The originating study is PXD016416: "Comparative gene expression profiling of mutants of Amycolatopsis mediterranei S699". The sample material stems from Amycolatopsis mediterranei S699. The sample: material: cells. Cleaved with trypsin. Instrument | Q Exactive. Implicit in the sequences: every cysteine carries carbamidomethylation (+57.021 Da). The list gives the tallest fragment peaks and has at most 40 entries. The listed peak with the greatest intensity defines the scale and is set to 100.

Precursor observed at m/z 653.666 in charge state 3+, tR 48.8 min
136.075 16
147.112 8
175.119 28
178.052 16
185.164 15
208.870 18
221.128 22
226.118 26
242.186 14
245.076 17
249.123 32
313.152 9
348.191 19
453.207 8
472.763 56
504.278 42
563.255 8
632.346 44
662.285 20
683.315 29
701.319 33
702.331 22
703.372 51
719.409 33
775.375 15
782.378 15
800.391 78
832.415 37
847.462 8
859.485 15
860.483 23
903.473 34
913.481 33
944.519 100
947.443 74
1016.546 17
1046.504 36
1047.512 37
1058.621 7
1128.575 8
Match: SLHDTFVIVDEAQSLER, very strong
Elemental formula: C85H135N23O30
Theoretical neutral mass: 1957.9745 Da
Bonds covered: 10 of 16
From protein: Protein PhoH2 (RAM_41480, A0A9R0P5L8)
Order not shown by the fragments: S1-D4, T5-F6, S14-E16
Matched peaks:
  800.391 b7
  947.443 y8
  703.372 y6
  632.346 y5
  504.278 y4
  832.415 y7
  1047.512 y9 iso1
  1046.504 y9
  913.481 b8
  701.319 b6
  249.123 internal TF
  683.315 b6-H2O
  175.119 y1
  221.128 internal TF-CO
  348.191 internal TFV
  245.076 internal DE
  782.378 b7-H2O
  453.207 b4
Likely interfering peptide: LKPGSWYALPQSPQLFK [z=3] - y1 147.112, b2 242.186, y6 719.409, y7 847.462, b8 903.473, y8 944.519